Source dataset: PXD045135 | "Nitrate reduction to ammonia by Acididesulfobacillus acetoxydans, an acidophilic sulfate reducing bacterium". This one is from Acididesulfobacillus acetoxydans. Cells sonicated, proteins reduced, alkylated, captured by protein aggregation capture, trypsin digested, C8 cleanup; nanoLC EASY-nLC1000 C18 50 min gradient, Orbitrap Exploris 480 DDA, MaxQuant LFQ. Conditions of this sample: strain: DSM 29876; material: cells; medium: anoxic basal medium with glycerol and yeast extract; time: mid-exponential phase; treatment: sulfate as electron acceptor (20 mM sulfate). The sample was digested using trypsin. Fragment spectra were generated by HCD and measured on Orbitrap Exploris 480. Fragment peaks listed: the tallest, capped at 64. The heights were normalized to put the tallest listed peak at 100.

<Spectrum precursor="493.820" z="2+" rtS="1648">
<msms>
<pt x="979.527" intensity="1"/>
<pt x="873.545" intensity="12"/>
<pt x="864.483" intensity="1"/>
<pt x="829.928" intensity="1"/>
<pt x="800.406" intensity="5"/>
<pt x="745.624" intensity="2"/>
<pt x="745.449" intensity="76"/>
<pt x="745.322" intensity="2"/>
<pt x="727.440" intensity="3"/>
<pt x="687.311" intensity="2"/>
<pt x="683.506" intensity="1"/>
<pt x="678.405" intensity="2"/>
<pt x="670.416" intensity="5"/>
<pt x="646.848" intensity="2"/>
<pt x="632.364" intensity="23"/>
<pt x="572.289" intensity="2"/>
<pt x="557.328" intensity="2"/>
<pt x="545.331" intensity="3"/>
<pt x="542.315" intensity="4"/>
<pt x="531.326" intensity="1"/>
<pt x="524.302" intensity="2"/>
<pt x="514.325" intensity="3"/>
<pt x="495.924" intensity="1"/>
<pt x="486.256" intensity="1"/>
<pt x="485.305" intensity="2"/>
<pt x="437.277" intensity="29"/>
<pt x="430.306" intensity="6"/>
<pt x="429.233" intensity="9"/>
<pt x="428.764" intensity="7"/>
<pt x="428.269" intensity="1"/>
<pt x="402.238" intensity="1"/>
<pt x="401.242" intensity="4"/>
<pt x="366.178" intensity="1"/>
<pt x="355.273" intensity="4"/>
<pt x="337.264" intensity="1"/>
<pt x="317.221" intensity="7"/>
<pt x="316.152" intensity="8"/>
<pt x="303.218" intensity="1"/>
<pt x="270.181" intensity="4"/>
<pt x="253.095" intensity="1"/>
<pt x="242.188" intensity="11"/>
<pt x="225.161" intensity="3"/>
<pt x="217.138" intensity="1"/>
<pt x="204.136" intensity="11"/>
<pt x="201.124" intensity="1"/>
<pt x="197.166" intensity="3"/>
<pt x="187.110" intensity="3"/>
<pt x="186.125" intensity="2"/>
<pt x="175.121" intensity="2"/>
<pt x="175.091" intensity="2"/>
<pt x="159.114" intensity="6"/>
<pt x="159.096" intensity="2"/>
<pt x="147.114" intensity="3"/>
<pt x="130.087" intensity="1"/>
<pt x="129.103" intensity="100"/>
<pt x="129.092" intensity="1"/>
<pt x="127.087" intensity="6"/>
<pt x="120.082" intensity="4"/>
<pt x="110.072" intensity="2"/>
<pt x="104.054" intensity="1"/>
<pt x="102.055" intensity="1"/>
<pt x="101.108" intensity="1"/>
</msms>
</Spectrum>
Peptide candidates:
- IKLSDLLGK: 99%
Formula: C45H83N11O13; Intensity explained: 81%; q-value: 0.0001; Organism: Acididesulfobacillus acetoxydans; Order not fixed by the main ion series: none
Matched peaks:
147.114	y1
204.136	y2
317.221	y3
430.306	y4
545.331	y5
632.364	y6
745.449	y7
873.545	y8
437.277	y8 2+
242.188	b2
355.273	b3
557.328	b5
670.416	b6
129.103	y1-H2O
130.087	y1-NH3
186.125	y2-H2O
187.110	y2-NH3
727.440	y7-H2O
428.269	y8-H2O 2+
428.764	y8-NH3 2+
225.161	b2-NH3
337.264	b3-H2O
485.305	precursor-NH3 2+
201.124	internal LS
316.152	internal LSD
429.233	internal LSDL
101.108	immonium K